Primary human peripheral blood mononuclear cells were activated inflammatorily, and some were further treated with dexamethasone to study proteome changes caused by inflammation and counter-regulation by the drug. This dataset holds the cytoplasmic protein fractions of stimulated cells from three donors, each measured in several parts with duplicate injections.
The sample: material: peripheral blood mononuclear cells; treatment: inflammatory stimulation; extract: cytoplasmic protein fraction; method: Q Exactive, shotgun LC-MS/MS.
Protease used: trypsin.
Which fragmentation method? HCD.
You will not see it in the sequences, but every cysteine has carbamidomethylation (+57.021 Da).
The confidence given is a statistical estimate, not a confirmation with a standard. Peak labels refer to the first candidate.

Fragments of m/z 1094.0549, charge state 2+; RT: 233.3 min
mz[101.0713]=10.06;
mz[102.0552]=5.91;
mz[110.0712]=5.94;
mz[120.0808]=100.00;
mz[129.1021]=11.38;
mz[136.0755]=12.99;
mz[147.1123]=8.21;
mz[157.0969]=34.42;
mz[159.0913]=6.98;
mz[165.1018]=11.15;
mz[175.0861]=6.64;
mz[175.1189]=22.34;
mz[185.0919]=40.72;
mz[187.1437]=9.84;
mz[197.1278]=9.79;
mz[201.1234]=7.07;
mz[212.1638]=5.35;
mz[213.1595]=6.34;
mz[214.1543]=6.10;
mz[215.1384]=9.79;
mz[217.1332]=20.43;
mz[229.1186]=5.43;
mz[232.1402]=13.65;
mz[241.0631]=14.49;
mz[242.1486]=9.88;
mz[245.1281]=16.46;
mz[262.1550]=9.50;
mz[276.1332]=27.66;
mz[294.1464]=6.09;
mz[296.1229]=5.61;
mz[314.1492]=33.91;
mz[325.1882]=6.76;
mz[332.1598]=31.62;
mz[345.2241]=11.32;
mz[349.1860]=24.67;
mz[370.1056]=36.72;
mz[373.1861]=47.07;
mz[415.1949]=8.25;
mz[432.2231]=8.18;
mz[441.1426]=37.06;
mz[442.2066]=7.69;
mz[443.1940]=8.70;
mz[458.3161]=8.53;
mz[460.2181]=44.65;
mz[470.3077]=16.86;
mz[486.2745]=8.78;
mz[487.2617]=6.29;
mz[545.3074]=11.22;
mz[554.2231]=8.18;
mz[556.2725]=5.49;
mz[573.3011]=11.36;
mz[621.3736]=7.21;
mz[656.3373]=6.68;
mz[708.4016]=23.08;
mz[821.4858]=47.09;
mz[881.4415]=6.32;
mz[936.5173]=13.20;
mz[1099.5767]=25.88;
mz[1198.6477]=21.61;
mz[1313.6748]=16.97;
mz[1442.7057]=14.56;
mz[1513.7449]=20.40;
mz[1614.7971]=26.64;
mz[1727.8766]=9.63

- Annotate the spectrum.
  175.1189 → y1
232.1402 → y2
345.2241 → y3
621.3736 → y5
708.4016 → y6
821.4858 → y7
936.5173 → y8
1099.5767 → y9
1198.6477 → y10
1313.6748 → y11
1442.7057 → y12
1513.7449 → y13
1614.7971 → y14
1727.8766 → y15
185.0919 → b2
332.1598 → b3
460.2181 → b4
573.3011 → b5
314.1492 → b3-H2O
442.2066 → b4-H2O
443.1940 → b4-NH3
556.2725 → b5-NH3
656.3373 → b6-H2O
157.0969 → a2
432.2231 → a4
545.3074 → a5
187.1437 → internal LT-CO
197.1278 → internal LT-H2O
201.1234 → internal IS
214.1543 → internal QL-CO
215.1384 → internal LT
217.1332 → internal PF-CO
229.1186 → internal DI
242.1486 → internal QL
245.1281 → internal PF
276.1332 → internal FQ
373.1861 → internal PFQ
101.0713 → immonium Q
102.0552 → immonium E
120.0808 → immonium F
136.0755 → immonium Y

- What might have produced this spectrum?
  #1 SPFQLTAEDVYDISYLLGR (confidence 0.99)

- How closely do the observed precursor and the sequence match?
  Against the calculated m/z of 1094.0521, the error is +2.6 ppm.

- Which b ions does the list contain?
  b2, b3, b4 and b5.

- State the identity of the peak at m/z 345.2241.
  m/z 345.2241 is due to y3, that is, the last 3 residues (LGR), charge 1+.

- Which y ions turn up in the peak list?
  y1, y2, y3, y5, y6, y7, y8, y9, y10, y11, y12, y13, y14 and y15.